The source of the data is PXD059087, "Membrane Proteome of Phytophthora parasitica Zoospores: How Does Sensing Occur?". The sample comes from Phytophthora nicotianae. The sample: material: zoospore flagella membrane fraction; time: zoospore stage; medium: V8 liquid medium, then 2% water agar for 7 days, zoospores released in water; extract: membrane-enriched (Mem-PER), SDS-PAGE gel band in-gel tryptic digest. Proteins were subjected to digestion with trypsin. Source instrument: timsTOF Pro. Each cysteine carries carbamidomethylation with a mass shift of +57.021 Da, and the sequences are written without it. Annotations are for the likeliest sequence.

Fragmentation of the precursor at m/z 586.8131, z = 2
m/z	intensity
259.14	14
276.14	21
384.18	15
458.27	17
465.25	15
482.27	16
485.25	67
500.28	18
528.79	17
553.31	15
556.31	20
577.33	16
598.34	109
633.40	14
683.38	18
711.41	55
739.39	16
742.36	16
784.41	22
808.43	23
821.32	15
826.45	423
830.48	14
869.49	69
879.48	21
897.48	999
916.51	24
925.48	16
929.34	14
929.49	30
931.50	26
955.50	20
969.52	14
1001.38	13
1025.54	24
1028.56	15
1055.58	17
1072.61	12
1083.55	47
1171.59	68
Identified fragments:
  276.14 y2
  485.25 b4
  598.34 b5
  711.41 b6
  826.45 b7
  897.48 b8
  1083.55 b9
  808.43 b7-H2O
  879.48 b8-H2O
  869.49 a8
Candidate sequences:
- ARQEILDAWA (confidence 99%)
Calculated monoisotopic mass: 1171.5986 Da | Intensity explained: 76% | Observed mass: 1171.612 Da | Residues the ladder does not order: A1-E4